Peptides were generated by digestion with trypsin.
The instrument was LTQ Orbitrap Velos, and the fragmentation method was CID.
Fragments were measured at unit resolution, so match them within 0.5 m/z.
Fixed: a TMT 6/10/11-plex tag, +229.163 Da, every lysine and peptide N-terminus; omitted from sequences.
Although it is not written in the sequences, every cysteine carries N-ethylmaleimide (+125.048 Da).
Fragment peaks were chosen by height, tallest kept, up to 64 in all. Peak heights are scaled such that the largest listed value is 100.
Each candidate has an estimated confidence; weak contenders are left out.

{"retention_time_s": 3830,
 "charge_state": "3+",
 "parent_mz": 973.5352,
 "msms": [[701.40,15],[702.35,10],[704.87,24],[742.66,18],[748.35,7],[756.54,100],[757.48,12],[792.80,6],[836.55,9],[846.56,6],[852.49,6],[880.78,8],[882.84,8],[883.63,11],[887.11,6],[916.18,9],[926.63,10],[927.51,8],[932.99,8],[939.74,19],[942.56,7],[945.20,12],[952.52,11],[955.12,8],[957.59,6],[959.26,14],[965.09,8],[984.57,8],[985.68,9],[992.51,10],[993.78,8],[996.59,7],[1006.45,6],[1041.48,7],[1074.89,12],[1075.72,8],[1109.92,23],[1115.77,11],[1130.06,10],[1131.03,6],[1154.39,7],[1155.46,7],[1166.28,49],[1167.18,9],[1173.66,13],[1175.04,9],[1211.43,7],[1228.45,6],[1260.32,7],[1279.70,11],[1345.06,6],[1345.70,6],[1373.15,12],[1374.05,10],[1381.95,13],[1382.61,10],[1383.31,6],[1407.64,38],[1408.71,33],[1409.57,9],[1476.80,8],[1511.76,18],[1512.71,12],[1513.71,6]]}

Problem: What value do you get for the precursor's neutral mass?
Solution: (m/z − 1.00728) × 3 = 2917.584 Da.

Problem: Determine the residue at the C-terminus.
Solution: It is arginine (R).

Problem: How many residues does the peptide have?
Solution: It has 20 residues.

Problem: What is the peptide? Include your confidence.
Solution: CNQNINLKPPTQPADQLVWR - near certain

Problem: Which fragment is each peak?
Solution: 701.40 (y5), 984.57 (y8), 1407.64 (y12), 882.84 (y13^2), 939.74 (y14^2), 996.59 (y15^2), 1041.48 (b6), 1154.39 (b7), 1511.76 (b8), 756.54 (b8^2), 1173.66 (b16^2), 1279.70 (b18^2), 1373.15 (b19^2), 1109.92 (b15^2 or y17^2), 1408.71 (y12 isotope), 1512.71 (b8 isotope)

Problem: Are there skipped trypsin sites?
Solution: No missed cleavages.

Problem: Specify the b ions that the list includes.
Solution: b6, b7, b8, b16, b18 and b19.

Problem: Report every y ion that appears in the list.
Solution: y5, y8, y12, y13, y14 and y15.